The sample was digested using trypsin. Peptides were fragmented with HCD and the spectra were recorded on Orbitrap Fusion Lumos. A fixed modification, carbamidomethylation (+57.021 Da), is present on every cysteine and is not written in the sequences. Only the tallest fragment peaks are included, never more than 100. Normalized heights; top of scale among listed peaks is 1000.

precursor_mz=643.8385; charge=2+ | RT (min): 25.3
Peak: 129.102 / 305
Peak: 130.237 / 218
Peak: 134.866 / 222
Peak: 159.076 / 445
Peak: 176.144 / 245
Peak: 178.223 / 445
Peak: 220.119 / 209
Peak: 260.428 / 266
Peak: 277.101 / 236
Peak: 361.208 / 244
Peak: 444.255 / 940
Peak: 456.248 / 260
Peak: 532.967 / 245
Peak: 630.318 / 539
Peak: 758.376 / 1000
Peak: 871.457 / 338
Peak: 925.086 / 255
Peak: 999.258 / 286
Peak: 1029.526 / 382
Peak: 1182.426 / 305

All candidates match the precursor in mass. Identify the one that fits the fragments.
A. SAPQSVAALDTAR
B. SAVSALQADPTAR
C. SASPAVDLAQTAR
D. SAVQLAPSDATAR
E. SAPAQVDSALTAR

Select B (SAVSALQADPTAR). Series b and y, matched ions: 1 for A, 6 for B, 1 for C, 2 for D and 1 for E.

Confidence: 0.99
Fragment ions:
| m/z | ion |
|---|---|
| 758.376 | y7 |
| 444.255 | y4 |
| 630.318 | y6 |
| 159.076 | b2 |
| 1029.526 | y10 |
| 871.457 | y8 |